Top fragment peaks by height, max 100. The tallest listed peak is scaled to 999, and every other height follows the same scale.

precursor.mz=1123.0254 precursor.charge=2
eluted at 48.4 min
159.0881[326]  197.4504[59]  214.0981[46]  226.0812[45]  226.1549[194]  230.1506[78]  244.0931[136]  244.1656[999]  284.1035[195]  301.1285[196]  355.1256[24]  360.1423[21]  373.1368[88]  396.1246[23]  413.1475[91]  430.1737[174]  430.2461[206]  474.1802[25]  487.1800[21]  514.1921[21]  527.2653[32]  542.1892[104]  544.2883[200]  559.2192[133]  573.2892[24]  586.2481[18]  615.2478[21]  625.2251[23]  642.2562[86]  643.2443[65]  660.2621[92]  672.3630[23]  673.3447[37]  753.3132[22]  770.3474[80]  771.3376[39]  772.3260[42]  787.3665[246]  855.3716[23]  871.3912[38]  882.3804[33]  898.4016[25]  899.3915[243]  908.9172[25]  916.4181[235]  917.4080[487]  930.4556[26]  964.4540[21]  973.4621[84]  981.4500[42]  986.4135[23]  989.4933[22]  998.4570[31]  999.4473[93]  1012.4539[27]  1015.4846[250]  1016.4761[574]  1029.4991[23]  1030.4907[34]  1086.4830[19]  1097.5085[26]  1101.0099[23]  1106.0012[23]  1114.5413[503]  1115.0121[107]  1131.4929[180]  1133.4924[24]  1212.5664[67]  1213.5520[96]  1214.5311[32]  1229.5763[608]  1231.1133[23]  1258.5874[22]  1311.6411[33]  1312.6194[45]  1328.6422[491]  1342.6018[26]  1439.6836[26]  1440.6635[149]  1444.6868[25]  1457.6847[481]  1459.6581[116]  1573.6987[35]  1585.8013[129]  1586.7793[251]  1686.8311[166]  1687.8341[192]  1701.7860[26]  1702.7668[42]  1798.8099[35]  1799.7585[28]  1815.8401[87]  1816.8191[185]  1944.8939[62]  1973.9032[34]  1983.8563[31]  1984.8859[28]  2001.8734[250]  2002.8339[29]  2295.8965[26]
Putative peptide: WNEETKEVDVVENENWPK (firm, 99%)
Elemental formula: C99H145N25O35
Calculated monoisotopic mass: 2244.0335 Da
Intensity explained: 81%
Protein match: APP protein (app, Q50JB7)
Neutral mass: 2244.036 Da
Stretches of unproven order: W1-N2, N13-E14, P17-K18
Fragment ions: 226.0812: int. NE-18; 226.1549: y2-18; 230.1506: int. TK; 244.0931: int. NE; 244.1656: y2; 284.1035: b2-17; 301.1285: b2; 355.1256: int. NEE-18; 360.1423: int. EET; 373.1368: int. NEE; 413.1475: b3-17; 430.1737: b3; 430.2461: y3; 474.1802: int. NEET; 487.1800: int. ENEN; 527.2653: y4-17; 542.1892: b4-17; 544.2883: y4; 559.2192: b4; 642.2562: b5-18; 643.2443: b5-17; 660.2621: b5; 770.3474: b6-18; 771.3376: b6-17; 787.3665: y6; 898.4016: y7-18; 899.3915: b7-18; 916.4181: y7; 917.4080: b7; 964.4540: y16-17^2+; 998.4570: b8-18; 999.4473: b8-17; 1015.4846: y8; 1016.4761: b8; 1097.5085: y9-17; 1114.5413: y9; 1131.4929: b9; 1212.5664: b10-18; 1213.5520: b10-17; 1229.5763: y10; 1311.6411: b11-18; 1312.6194: b11-17; 1328.6422: y11; 1439.6836: y12-18; 1440.6635: b12-18; 1457.6847: y12; 1585.8013: y13; 1686.8311: y14; 1687.8341: y14 isotope; 1701.7860: b14; 1798.8099: b15-17; 1815.8401: y15; 1944.8939: y16; 1983.8563: b16-18; 1984.8859: b16-17; 2001.8734: b16

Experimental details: Organism: Sordaria macrospora. Sample conditions: strain: R19027 (wild type); genotype: wild type; genome: PRJNA391581; material: mycelium; time: 7 days; medium: BMM liquid medium; method: trypsin digestion, pH 8. The digestion used trypsin.